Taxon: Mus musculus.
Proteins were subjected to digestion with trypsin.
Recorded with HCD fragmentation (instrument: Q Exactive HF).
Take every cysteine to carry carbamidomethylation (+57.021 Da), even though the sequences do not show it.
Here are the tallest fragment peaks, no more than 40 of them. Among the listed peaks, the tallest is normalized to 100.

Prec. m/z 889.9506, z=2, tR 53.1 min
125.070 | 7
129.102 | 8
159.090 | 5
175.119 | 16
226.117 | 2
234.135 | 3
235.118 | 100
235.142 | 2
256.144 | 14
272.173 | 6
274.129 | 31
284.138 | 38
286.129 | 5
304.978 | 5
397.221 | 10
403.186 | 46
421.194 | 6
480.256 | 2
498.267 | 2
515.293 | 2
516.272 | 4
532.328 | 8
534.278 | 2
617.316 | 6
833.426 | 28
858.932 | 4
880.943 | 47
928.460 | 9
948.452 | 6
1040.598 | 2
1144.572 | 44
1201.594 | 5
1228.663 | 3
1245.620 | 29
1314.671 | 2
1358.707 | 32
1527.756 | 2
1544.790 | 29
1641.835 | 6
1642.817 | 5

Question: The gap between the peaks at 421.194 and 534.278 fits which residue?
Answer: Gap 113.084: leucine or isoleucine (L/I), residue mass 113.084.

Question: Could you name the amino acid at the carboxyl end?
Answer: R = arginine.

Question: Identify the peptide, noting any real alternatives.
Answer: HPWITPVDTQQAMVR (secure, 99%)

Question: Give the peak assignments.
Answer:
ion	m/z
b2	235.118
precursor-H2O++	880.943
b3-H2O	403.186
y10	1144.572
internal PW	284.138
y12	1358.707
y13	1544.790
y11	1245.620
y7	833.426
y1	175.119
internal PW-CO	256.144
internal PWI	397.221
b8-H2O	928.460
y14	1641.835
b5-H2O	617.316
b3	421.194
y8	948.452
imm W	159.090
b4-H2O	516.272
b4	534.278
y13-NH3	1527.756
internal PWIT	498.267

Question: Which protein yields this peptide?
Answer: Death-associated protein kinase 2 (Dapk2, Q8VDF3), residues 282 to 296.